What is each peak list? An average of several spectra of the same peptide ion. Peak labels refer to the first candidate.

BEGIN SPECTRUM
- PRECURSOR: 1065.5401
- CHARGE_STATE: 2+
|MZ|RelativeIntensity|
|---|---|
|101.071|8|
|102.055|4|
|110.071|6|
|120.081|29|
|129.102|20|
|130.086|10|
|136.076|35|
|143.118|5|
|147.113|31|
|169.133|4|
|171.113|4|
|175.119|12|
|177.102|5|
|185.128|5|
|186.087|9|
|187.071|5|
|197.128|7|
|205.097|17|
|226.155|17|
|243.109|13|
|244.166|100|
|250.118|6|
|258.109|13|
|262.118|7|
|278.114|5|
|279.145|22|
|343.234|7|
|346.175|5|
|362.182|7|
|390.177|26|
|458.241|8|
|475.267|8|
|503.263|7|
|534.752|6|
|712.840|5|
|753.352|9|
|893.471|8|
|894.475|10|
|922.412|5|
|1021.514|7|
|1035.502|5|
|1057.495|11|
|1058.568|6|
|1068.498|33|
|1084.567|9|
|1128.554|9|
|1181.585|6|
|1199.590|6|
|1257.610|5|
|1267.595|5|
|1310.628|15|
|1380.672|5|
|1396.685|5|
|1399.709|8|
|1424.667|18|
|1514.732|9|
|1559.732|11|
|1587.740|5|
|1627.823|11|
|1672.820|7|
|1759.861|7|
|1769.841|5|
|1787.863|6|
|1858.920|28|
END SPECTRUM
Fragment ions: y(1) at 147.113, y(2) at 244.166, y(3) at 343.234, y(10) at 1199.590, y(12) at 1399.709, y(13) at 1514.732, y(14) at 1627.823, b(2) at 205.097, b(3) at 262.118, b(4) at 390.177, b(5) at 503.263, b(10) at 1068.498, b(11) at 1181.585, b(12) at 1310.628, b(13) at 1424.667, b(14) at 1587.740, b(16) at 1787.863, y(1)-H2O at 129.102, y(1)-NH3 at 130.086, y(2)-H2O at 226.155, b(16)-H2O at 1769.841, a(2) at 177.102, a(4) at 362.182, a(5) at 475.267, a(13) at 1396.685, a(14) at 1559.732, a(16) at 1759.861, internal-VP-CO at 169.133, internal-GQ at 186.087, internal-VP at 197.128, internal-GGQ at 243.109, internal-NY-CO at 250.118, internal-NY at 278.114, Imm-Q at 101.071, Imm-E at 102.055, Imm-F at 120.081, Imm-Y at 136.076
Peptide call: FGGQILDTVDIENYISVPK and a sodium ion in place of a proton (+21.982 Da), position not fixed by the fragments
Probability: 0.99
Not ruled out: none in contention
Taxon: Escherichia coli

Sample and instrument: Sampled organism(s): Escherichia coli. Tandem mass spectra were obtained by HCD.